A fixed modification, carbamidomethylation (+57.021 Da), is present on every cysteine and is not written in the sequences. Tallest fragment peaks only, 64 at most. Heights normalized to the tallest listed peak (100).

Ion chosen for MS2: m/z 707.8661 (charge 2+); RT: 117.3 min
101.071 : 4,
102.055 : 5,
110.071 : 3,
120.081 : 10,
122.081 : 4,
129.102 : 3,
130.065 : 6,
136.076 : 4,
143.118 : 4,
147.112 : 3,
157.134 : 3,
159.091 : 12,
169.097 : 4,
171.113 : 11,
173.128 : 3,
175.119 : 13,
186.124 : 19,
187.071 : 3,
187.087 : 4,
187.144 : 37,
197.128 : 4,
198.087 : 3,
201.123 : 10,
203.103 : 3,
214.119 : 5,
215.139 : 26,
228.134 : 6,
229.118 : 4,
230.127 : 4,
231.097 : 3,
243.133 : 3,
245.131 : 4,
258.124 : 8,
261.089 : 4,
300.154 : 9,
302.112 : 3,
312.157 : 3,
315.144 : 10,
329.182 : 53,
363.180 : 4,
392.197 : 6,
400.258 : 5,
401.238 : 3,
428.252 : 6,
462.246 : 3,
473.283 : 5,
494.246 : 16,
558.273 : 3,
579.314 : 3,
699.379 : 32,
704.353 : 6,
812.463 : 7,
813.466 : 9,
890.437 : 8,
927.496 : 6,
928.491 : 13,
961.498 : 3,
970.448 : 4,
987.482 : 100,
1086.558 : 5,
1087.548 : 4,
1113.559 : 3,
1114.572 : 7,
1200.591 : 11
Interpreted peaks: 175.119 -> y1 +R, 363.180 -> y3 +GM, 462.246 -> y4 +V, 704.353 -> y6 +NQ, 890.437 -> y7 +W, 987.482 -> y8 +P, 494.246 -> y8^2, 1086.558 -> y9 +V, 1200.591 -> y10 +N, 215.139 -> b2 +TI, 329.182 -> b3 +N, 428.252 -> b4 +V, 970.448 -> y8-NH3, 197.128 -> b2-H2O, 312.157 -> b3-NH3, 187.144 -> a2, 400.258 -> a4, 186.124 -> NV-CO internal, 214.119 -> NV internal, 228.134 -> IN internal, 101.071 -> immonium Q, 159.091 -> immonium W
Peptide call: TINVPWNQVGMR
Confidence: 99%
Close rivals: none
Chemical formula: C62H99N19O17S | Calculated mass: 1413.7187 Da | Mass error: -0.7 ppm | Bonds covered: 8 of 11 | Protein: Protein deacetylase HDAC6 (HDAC6, Q9UBN7) | Residues: 304-315 | Precursor neutral mass: 1413.718 Da | Stretches of unproven order: T1-I2, N7-Q8, G10-M11

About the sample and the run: Origin (species): Homo sapiens. Experimental condition: method: Q Exactive, LC-MS/MS. Fragmentation mode: HCD.